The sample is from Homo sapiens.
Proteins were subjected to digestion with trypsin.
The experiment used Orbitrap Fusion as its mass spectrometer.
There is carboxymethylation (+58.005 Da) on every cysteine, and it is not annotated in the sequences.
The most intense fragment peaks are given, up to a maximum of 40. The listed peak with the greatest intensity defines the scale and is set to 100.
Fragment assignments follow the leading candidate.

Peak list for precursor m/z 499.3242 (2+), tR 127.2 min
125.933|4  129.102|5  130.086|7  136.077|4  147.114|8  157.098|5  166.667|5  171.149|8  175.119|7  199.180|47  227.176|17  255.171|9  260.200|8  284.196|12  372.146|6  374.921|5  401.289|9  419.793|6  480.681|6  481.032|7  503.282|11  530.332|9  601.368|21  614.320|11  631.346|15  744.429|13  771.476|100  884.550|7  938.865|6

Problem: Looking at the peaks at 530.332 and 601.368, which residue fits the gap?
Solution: The residue mass of alanine (A) is 71.037, which matches the gap of 71.036.

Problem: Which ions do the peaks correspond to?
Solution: 175.119 -> y1, 199.180 -> a2, 227.176 -> b2, 284.196 -> b3, 401.289 -> y3, 530.332 -> y4, 601.368 -> y5, 771.476 -> y7, 884.550 -> y8

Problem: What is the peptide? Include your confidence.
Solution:
1. LLGLAELLR: 0.99

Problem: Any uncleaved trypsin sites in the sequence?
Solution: None.

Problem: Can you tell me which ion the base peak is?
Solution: m/z 771.476 is due to y7, that is, the last 7 residues (GLAELLR), charge 1+.